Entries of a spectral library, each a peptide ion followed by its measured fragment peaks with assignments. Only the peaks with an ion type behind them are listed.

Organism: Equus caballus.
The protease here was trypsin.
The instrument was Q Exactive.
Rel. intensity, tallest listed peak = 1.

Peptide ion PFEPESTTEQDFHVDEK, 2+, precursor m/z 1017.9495
102.055 (0.10) [imm. E]
110.072 (0.12) [imm. H]
120.081 (0.16) [imm. F]
129.102 (0.09) [y1-H2O]
130.086 (0.05) [y1-NH3]
199.107 (0.16) [internal EP-CO]
217.133 (1.00) [a2]
227.102 (0.14) [internal EP]
245.128 (0.79) [b2]
258.145 (0.13) [y2-H2O]
276.155 (0.10) [y2]
277.118 (0.12) [internal FE]
314.134 (0.10) [internal PES]
374.171 (0.37) [b3]
391.182 (0.13) [y3]
490.251 (0.13) [y4]
627.309 (0.19) [y5]
774.375 (0.13) [y6]
1247.547 (0.11) [y10]
1661.736 (0.17) [y14]
Certainty: 99%